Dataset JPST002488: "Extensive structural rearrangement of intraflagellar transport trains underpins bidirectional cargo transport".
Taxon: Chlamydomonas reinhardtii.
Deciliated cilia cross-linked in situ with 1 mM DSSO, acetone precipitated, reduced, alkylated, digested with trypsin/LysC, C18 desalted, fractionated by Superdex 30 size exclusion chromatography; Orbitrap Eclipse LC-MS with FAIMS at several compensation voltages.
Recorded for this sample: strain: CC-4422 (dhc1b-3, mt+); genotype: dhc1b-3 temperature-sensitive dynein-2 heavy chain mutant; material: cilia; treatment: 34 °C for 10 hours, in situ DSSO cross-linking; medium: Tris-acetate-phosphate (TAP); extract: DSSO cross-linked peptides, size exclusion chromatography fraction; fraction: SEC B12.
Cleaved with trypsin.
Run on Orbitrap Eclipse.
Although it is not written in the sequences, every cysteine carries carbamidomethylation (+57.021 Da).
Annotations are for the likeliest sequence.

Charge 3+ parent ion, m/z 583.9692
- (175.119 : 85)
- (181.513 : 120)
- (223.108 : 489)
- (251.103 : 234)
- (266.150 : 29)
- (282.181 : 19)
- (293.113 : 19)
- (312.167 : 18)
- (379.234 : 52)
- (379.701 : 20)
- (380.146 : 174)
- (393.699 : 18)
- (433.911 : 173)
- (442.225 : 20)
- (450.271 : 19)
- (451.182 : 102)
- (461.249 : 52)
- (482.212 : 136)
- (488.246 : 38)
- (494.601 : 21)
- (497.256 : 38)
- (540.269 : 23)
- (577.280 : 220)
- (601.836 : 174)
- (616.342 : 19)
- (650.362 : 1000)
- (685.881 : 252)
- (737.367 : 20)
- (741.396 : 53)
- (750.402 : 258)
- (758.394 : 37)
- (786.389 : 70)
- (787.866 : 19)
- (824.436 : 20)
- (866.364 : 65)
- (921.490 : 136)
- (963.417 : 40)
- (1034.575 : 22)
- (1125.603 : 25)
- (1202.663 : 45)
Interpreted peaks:
175.119: y1 +R
488.246: y4 +PTD
616.342: y5 +K
824.436: y7 +HA
921.490: y8 +P
461.249: y8++
1034.575: y9 +L
1202.663: y11 +PA
601.836: y11++
650.362: y12++ +P
685.881: y13++ +A
750.402: y14++ +E
251.103: b2 +SY
380.146: b3 +E
451.182: b4 +A
741.396: y14-H2O++
223.108: a2
266.150: internal-APP
282.181: internal-PAL
293.113: internal-YE
379.234: internal-PPAL
Proposed sequence: SYEAPPALPHAKPTDR - 99%
Chemical formula: C78H120N22O24
Calculated monoisotopic mass: 1748.8846 Da
Precursor mass error: +0.7 ppm
Explained intensity: 75%
Cleavages seen: 10 of 15
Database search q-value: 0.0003
Neutral mass: 1748.886 Da